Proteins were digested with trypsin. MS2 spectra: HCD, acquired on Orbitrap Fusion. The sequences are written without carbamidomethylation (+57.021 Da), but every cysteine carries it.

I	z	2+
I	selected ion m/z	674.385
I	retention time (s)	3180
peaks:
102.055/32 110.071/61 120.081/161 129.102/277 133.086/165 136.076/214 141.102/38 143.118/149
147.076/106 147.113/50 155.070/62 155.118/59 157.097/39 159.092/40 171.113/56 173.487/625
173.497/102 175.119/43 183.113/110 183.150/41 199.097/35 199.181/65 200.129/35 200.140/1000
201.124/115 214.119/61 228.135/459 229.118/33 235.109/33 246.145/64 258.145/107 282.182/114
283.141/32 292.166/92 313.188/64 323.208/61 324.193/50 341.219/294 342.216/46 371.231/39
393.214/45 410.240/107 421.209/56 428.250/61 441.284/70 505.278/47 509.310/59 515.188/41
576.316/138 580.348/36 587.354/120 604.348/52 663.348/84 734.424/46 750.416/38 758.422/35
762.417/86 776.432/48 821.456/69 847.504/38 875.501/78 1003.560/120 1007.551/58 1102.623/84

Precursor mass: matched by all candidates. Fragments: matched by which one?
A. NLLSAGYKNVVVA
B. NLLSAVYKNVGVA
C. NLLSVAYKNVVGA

Candidate C.

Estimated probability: 99%
Peak identities: 147.076 (y2), 246.145 (y3), 587.354 (y6), 750.416 (y7), 821.456 (y8), 1007.551 (y10), 228.135 (b2), 341.219 (b3), 428.250 (b4), 1003.560 (b9), 1102.623 (b10), 323.208 (b3-H2O), 324.193 (b3-NH3), 410.240 (b4-H2O), 509.310 (b5-H2O), 580.348 (b6-H2O), 200.140 (a2), 129.102 (internal-VG-CO), 143.118 (internal-VA-CO), 157.097 (internal-VG), 171.113 (internal-VA), 183.113 (internal-LS-H2O), 201.124 (internal-LS), 214.119 (internal-NV), 235.109 (internal-AY), 258.145 (internal-SVA), 292.166 (internal-YK), 313.188 (internal-NVV), 342.216 (internal-KNV), 371.231 (internal-LSVA), 421.209 (internal-SVAY), 441.284 (internal-KNVV), 505.278 (internal-YKNV), 136.076 (Imm-Y)